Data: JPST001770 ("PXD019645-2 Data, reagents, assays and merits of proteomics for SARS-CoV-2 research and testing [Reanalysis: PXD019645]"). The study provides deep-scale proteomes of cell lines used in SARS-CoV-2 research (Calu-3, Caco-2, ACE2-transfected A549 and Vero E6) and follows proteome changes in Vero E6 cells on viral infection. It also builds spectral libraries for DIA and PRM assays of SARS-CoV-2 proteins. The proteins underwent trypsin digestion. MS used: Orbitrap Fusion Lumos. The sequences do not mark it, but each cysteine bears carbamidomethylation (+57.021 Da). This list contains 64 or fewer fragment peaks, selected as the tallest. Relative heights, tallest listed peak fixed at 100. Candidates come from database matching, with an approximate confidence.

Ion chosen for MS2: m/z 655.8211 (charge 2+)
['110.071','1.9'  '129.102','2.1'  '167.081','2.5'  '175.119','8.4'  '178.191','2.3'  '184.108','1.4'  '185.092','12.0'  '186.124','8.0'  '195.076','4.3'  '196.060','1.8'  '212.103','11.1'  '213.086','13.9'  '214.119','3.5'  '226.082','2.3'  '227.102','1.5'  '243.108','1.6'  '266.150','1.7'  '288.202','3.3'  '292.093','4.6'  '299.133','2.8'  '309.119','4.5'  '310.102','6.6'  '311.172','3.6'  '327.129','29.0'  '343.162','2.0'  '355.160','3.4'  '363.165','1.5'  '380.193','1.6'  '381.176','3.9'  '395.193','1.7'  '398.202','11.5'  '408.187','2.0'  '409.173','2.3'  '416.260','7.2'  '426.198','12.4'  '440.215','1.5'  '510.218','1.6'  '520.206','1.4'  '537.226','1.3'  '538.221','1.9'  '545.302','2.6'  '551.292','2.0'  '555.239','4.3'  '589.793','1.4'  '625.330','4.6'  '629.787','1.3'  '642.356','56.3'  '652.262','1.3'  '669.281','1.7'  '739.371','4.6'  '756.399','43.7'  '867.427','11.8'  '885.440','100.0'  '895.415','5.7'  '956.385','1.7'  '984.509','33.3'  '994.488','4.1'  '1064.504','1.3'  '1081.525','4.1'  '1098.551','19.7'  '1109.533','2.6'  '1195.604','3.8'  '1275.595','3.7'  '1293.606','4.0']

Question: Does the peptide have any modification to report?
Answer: No modification to report.

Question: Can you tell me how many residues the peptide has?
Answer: 11 residues in total.

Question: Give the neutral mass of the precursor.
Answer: 1309.628 Da, which is the difference m/z − 1.00728 multiplied by 2.

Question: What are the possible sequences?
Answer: DPNVENPEQIR
Chance of being right: 99%

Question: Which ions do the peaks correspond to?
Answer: 175.119 = y1+ | 288.202 = y2+ | 416.260 = y3+ | 545.302 = y4+ | 642.356 = y5+ | 756.399 = y6+ | 885.440 = y7+ | 984.509 = y8+ | 1098.551 = y9+ | 1195.604 = y10+ | 213.086 = b2+ | 327.129 = b3+ | 426.198 = b4+ | 555.239 = b5+ | 669.281 = b6+ | 625.330 = y5-NH3+ | 739.371 = y6-NH3+ | 867.427 = y7-H2O+ | 1081.525 = y9-NH3+ | 589.793 = y10-NH3++ | 195.076 = b2-H2O+ | 309.119 = b3-H2O+ | 310.102 = b3-NH3+ | 408.187 = b4-H2O+ | 409.173 = b4-NH3+ | 537.226 = b5-H2O+ | 652.262 = b6-NH3+ | 185.092 = a2+ | 299.133 = a3+ | 398.202 = a4+ | 184.108 = int(PN-CO) | 186.124 = int(NV-CO) | 212.103 = int(PN) | 214.119 = int(NV) | 227.102 = int(PE) | 311.172 = int(PNV) | 343.162 = int(NVE) | 355.160 = int(PEQ) | 440.215 = int(PNVE)

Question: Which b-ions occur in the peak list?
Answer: b2, b3, b4, b5 and b6.

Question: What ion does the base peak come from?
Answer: At m/z 885.440: y7+, corresponding to the last 7 residues (ENPEQIR), charge 1+.

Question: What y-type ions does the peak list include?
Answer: y1, y2, y3, y4, y5, y6, y7, y8, y9 and y10.